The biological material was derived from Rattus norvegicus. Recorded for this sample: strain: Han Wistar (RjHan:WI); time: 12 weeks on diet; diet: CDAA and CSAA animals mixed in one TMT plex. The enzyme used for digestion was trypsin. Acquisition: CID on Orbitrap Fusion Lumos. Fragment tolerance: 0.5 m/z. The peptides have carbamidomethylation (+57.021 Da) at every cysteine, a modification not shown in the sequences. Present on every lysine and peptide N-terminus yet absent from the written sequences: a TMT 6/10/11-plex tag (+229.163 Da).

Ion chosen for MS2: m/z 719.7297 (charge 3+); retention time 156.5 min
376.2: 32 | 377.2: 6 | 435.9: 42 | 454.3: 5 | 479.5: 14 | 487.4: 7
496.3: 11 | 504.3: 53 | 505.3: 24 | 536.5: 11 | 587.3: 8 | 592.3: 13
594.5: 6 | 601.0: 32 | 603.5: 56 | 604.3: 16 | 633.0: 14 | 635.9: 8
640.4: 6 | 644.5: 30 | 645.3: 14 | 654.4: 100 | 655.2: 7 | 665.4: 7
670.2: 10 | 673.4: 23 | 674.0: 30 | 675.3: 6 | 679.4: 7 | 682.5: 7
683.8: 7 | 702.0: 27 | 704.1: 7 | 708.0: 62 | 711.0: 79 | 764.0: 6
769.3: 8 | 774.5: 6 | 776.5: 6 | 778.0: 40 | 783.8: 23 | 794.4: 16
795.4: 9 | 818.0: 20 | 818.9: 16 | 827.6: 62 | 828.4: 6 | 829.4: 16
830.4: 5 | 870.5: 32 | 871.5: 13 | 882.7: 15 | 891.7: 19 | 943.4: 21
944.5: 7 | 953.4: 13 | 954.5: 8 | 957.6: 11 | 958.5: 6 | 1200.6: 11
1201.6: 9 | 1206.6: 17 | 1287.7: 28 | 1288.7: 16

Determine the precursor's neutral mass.
The expression (m/z − 1.00728) × 3 evaluates to 2156.167 Da.

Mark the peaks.
376.2 y1
504.3 y2
603.5 y3
870.5 y6
435.9 y6++
957.6 y7
479.5 y7++
587.3 b3
829.4 b5
943.4 b6
536.5 b7++
1200.6 b8
601.0 b8++
1287.7 b9
644.5 b9++
778.0 b12++
827.6 b13++
891.7 b14++
683.8 b10-H2O++
882.7 b14-H2O++
377.2 y1 iso1
505.3 y2 iso1
604.3 y3 iso1
830.4 b5 iso1
871.5 y6 iso1
944.5 b6 iso1
958.5 y7 iso1
1201.6 b8 iso1
1288.7 b9 iso1

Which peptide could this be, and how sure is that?
DLEELNQESPGLVQK (confidence 99%)

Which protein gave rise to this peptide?
Pleckstrin homology domain containing O2 (Plekho2, D3Z9K4), residues 467 to 481; it is shared, with other genes numbering 1.

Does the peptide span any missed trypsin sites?
Missed cleavages: none.